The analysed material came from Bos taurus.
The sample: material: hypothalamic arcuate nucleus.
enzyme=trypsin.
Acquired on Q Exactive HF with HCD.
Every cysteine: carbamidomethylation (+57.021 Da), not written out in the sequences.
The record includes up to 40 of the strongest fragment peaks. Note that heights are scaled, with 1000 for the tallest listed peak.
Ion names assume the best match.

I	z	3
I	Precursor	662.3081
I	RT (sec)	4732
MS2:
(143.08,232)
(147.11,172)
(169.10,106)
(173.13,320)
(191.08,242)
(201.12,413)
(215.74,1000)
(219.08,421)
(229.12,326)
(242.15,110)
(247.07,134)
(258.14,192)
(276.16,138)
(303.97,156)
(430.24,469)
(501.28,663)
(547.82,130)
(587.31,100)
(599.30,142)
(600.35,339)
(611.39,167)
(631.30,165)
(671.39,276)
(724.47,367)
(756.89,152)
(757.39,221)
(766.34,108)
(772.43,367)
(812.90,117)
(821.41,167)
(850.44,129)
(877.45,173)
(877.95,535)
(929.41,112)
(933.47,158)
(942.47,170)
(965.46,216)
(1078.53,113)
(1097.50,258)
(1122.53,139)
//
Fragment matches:
- y4, 430.24
- y5 +A, 501.28
- y6 +V, 600.35
- y7 +A, 671.39
- y8 +T, 772.43
- y11(2+) +QCL, 587.31
- b2 +SM, 219.08
- a2, 191.08
- int AVA, 242.15
Interpretation: SMVDDTYQCLTAVAGTPR - strong
Mods: only the fixed ones
Formula: C82H133N23O30S2
Calculated mass: 1983.9030 Da
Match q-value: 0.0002
Protein match: Neurochondrin (NCDN, Q2KJ97)
Position in protein: 150-167
Organism: Bos taurus